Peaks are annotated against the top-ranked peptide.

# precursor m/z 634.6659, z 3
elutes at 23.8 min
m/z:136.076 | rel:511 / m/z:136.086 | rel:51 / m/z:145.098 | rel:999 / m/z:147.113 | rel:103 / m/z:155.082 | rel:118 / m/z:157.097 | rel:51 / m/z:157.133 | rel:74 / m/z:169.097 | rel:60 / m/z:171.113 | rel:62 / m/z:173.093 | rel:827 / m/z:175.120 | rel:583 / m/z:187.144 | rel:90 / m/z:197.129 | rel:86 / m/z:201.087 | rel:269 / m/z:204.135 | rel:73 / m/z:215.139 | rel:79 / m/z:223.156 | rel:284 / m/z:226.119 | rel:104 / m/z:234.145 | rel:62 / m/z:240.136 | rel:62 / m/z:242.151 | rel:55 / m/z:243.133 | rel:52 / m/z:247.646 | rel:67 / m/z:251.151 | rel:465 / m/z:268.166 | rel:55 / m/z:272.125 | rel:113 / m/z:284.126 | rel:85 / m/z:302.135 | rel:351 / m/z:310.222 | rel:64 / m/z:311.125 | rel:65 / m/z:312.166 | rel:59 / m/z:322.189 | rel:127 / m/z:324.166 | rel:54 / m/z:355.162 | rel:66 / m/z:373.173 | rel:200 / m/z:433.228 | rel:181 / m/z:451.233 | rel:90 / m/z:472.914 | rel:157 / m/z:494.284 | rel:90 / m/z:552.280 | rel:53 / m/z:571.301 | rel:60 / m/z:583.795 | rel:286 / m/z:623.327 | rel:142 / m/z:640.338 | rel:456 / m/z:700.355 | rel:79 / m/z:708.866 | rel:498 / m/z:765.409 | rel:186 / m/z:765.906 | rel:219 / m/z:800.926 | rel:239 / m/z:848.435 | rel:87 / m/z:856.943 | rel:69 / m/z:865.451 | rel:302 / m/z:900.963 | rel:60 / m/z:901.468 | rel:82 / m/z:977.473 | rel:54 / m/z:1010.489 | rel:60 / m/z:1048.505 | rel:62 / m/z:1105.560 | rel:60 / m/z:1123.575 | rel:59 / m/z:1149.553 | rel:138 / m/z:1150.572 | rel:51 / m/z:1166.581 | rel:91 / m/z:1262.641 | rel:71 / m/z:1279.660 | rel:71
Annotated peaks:
y1	175.120
y3	494.284
y3++	247.646
y6	865.451
y6++	433.228
y9	1166.581
y9++	583.795
y11++	708.866
y12++	765.409
y13++	800.926
y15++	900.963
b2	173.093
b3	302.135
b4	373.173
b6++	312.166
b12	1279.660
b12++	640.338
y6-NH3	848.435
y7-NH3	977.473
y8-NH3	1048.505
y9-NH3	1149.553
y10-NH3	1262.641
y11-NH3++	700.355
y14-NH3++	856.943
b2-H2O	155.082
b3-H2O	284.126
b4-H2O	355.162
a2	145.098
int LT-CO	187.144
int LT-H2O	197.129
int AE	201.087
int LT	215.139
int LH-CO	223.156
int EL	243.133
int LH	251.151
int AEA	272.125
int ALH	322.189
int EALH	451.233
imm. Y	136.076
y12++ isotope	765.906
y15++ isotope	901.468
First choice: TAEALHLTAELEEYRR 99%
Modifications: none
Elemental formula: C82H132N24O28
Calculated mass: 1900.9643 Da
Cleavages seen: 11 of 15
Protein: Uncharacterized protein (NITMOv2_3176, A0A0K2GF38)
Location: 224-239
Neutral mass: 1900.976 Da
Residues whose order the peaks leave open: T8-E10, L11-E12, Y14-R15

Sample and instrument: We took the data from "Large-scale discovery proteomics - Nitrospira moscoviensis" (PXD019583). Biological source: Nitrospira moscoviensis. Digestion of the proteins employed trypsin. Which instrument? Q Exactive.